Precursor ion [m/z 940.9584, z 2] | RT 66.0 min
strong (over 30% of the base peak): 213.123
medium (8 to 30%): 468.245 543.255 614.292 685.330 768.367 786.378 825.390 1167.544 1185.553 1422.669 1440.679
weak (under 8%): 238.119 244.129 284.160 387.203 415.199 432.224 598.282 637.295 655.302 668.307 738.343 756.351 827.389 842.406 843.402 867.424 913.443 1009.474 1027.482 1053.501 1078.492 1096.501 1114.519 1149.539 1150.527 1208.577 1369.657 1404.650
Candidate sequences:
* (ac)-SVPGPYQAATGPSSAPSAPP [strong]
Backbone bonds with an ion: 6 of 19
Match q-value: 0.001
Identified fragments: y2 (213.123), int AAT (244.129), y3 (284.160), int PGPY (415.199), y5 (468.245), int PGPYQ (543.255), int PGPYQA (614.292), b8 (842.406), y10 (867.424), b9 (913.443), b11-18 (1053.501)

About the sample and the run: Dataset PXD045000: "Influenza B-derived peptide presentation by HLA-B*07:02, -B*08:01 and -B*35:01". Sample organism: Homo sapiens. Sample details: strain: C1R.B*35:01; material: B-lymphoblastoid cells; genotype: transfected with HLA-B*35:01; treatment: uninfected; extract: HLA class I peptides immunopurified with W6/32 antibody; fraction: pool 3. Prep note: protease digestion skipped. Spectrometer: Q Exactive.